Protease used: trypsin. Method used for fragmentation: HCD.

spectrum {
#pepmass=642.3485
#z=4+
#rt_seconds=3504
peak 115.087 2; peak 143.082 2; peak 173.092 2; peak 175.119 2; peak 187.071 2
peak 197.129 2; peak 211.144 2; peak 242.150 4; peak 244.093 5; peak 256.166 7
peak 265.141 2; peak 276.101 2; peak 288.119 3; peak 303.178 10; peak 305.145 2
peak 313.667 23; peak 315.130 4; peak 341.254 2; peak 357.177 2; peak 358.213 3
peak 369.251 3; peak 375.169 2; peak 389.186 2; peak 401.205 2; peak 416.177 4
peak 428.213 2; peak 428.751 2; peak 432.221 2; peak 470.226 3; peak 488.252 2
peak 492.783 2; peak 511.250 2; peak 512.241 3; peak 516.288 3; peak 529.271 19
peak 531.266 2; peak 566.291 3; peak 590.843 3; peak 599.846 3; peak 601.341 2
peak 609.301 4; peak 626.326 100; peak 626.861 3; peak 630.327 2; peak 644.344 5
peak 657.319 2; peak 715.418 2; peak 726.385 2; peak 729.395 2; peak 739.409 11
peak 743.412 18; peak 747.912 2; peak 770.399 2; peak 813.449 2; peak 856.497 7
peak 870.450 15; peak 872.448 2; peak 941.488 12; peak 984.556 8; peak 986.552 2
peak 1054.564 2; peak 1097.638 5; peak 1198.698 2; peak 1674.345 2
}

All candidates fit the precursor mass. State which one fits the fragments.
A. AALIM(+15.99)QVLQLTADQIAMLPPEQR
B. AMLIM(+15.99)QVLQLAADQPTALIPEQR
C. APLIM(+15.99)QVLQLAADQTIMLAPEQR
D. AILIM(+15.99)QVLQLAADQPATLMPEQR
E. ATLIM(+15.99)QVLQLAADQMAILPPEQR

Candidate A. Matched b and y ions per candidate: 21 for A, 5 for B, 5 for C, 5 for D and 11 for E.

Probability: 0.99
What each peak is:
115.09,a2
143.08,b2
173.09,int. TA
175.12,y1
187.07,int. AD
211.14,int. LP
242.15,int. LQ
244.09,int. DQ
256.17,b3
265.14,y4++
276.10,int. M(+15.99)Q
288.12,int. TAD
303.18,y2
313.67,y5++
315.13,int. ADQ
341.25,a4
357.18,int. DQI
369.25,b4
375.17,int. M(+15.99)QV
389.19,int. IM(+15.99)Q
401.21,int. LTAD
416.18,int. TADQ
428.21,int. ADQI
432.22,y3
488.25,int. IM(+15.99)QV
516.29,b5
529.27,y4
609.30,y5-NH3
626.33,y5
644.34,b6
715.42,a7
726.39,b7-NH3
739.41,y6
743.41,b7
856.50,b8
870.45,y7
941.49,y8
984.56,b9
1054.56,y9
1097.64,b10
1198.70,b11